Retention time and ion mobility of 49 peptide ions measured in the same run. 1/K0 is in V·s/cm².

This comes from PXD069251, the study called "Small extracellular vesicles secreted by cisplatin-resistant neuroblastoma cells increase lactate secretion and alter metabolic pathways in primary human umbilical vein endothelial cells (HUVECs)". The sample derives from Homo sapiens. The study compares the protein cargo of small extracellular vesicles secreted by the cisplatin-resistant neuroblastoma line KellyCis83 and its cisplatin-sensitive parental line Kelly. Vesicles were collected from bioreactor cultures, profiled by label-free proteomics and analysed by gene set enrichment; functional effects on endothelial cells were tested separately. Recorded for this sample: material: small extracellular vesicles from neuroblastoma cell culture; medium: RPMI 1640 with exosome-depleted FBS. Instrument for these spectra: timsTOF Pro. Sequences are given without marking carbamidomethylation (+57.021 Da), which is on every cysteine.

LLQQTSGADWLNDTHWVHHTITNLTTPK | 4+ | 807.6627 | 40.7 min | 1.037
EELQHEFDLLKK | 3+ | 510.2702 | 27.8 min | 0.766
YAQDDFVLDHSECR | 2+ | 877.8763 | 23.8 min | 1.132
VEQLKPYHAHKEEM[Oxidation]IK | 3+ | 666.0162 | 9.7 min | 0.968
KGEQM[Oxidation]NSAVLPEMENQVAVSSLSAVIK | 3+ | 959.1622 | 45.7 min | 1.005
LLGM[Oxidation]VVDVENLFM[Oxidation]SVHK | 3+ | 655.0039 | 48.2 min | 0.908
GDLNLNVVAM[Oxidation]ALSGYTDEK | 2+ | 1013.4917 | 51.9 min | 1.189
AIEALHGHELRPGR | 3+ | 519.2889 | 12.7 min | 0.824
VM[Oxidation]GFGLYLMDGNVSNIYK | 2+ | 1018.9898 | 49.4 min | 1.181
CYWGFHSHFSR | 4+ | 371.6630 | 21.5 min | 0.722
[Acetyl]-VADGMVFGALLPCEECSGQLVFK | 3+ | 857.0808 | 55.1 min | 1.010
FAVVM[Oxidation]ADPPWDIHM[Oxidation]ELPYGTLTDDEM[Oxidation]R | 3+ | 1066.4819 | 47.2 min | 1.043
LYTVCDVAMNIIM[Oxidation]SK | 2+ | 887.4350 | 49.1 min | 1.098
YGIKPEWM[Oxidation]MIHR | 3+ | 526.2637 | 26.2 min | 0.809
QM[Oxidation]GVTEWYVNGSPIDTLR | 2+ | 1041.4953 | 43.2 min | 1.162
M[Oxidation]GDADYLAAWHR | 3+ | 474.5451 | 27.4 min | 0.791
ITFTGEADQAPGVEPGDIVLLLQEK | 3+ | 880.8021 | 55.2 min | 1.100
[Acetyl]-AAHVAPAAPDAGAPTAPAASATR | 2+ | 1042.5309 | 20.1 min | 1.213
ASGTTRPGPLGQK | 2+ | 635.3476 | 9.7 min | 0.939
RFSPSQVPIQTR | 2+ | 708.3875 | 20.0 min | 0.980
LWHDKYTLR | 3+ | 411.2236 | 16.8 min | 0.734
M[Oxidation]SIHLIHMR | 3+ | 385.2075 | 16.6 min | 0.724
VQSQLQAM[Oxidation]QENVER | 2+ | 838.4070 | 15.2 min | 1.041
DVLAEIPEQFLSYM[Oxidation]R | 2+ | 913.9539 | 52.4 min | 1.114
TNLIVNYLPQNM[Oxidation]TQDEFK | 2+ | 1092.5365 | 40.9 min | 1.191
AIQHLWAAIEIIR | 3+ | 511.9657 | 44.1 min | 0.805
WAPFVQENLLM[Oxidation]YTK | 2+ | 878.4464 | 47.0 min | 1.131
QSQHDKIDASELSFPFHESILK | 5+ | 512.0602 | 37.4 min | 0.839
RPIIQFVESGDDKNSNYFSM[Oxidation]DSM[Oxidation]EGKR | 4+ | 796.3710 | 28.0 min | 0.993
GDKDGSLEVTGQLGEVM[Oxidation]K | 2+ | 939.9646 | 24.8 min | 1.112
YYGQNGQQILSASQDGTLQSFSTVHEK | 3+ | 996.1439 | 34.3 min | 1.113
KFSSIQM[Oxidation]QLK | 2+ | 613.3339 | 15.7 min | 0.933
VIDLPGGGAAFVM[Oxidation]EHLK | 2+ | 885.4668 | 39.1 min | 1.240
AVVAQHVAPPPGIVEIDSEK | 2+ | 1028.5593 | 30.7 min | 1.214
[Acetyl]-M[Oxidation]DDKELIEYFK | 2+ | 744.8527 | 40.1 min | 1.043
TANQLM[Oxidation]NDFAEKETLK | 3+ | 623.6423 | 23.2 min | 0.870
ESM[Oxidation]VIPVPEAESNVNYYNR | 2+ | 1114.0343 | 33.9 min | 1.206
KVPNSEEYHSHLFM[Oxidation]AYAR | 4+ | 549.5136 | 19.1 min | 0.836
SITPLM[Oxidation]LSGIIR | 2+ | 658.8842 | 44.3 min | 0.949
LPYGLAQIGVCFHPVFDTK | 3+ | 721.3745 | 48.4 min | 0.962
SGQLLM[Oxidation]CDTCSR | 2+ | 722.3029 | 16.0 min | 0.965
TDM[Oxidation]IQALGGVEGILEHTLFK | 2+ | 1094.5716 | 57.3 min | 1.244
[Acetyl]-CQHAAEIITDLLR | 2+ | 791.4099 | 48.6 min | 1.038
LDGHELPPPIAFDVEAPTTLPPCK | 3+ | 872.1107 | 45.4 min | 0.966
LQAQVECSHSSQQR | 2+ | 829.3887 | 9.6 min | 1.061
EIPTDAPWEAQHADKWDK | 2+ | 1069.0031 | 26.9 min | 1.173
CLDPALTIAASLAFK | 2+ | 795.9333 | 55.7 min | 1.067
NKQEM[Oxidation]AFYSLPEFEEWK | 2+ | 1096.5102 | 42.5 min | 1.194
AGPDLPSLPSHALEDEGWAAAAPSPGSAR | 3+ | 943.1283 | 41.3 min | 0.988